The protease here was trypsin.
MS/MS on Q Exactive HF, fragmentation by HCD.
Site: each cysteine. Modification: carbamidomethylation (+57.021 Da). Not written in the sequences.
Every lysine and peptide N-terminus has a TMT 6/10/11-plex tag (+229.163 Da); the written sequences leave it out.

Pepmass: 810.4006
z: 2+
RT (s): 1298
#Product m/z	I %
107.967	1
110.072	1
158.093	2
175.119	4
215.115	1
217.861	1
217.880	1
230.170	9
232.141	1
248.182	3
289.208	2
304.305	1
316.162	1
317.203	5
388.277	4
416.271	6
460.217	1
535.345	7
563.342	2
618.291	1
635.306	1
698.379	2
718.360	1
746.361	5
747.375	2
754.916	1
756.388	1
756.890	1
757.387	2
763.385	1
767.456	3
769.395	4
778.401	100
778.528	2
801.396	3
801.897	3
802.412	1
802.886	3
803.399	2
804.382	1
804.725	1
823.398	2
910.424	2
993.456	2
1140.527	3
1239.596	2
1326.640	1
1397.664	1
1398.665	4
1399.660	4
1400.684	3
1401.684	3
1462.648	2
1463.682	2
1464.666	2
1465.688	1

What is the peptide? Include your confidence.
1) SVFM(ox)SSTSASGTGR (firm, 99%)

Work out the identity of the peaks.
mz,ion
158.093,y1-NH3+
175.119,y1+
215.115,y2-NH3+
230.170,whole tag
232.141,y2+
289.208,a1+
316.162,y3-NH3+
317.203,b1+
388.277,a2+
416.271,b2+
460.217,y5-NH3+
535.345,a3+
563.342,b3+
618.291,y7-NH3+
635.306,y7+
778.401,prec-CH4SO++
801.396,prec-H2O++
801.897,prec-H2O++ 13C
823.398,y9+
910.424,y10+
993.456,y11-CH4SO+
1140.527,y12-CH4SO+
1239.596,y13-CH4SO+

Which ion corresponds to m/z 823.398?
Assignment for m/z 823.398: y9+, i.e. the last 9 residues (STSASGTGR), charge 1+.

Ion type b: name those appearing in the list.
b1, b2 and b3.

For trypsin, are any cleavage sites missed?
Missed sites: 0.